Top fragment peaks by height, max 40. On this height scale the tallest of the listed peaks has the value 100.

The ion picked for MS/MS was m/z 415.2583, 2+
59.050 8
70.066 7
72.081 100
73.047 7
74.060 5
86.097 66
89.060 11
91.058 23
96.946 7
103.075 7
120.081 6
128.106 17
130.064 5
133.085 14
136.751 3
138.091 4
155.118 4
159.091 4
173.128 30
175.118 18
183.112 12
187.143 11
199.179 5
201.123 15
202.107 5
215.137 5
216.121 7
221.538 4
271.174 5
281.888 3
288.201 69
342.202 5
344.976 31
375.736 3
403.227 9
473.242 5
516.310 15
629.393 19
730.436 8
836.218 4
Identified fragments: 72.081 (immonium V) | 74.060 (immonium T) | 86.097 (immonium L/I) | 173.128 (a2) | 175.118 (y1) | 183.112 (b2-H2O) | 187.143 (int TL-CO) | 201.123 (b2) | 215.137 (int TL) | 271.174 (y2-NH3) | 288.201 (y2) | 342.202 (int LLD) | 403.227 (y3) | 516.310 (y4) | 629.393 (y5) | 730.436 (y6)
Matches:
  VTLLDLR (very strong, 99%)
Theoretical neutral mass: 828.5069 Da
Share of listed intensity explained: 67%
Bonds covered: 6 of 6
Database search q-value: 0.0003
Source protein: Putative Response regulator, CheY-like (NITMOv2_4440, A0A0K2GIW9)
Position in protein: 48-54
Organism: Nitrospira moscoviensis

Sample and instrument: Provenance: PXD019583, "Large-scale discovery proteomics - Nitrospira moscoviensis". Sample from Nitrospira moscoviensis. Proteolysis was carried out with trypsin. Data acquired on Q Exactive.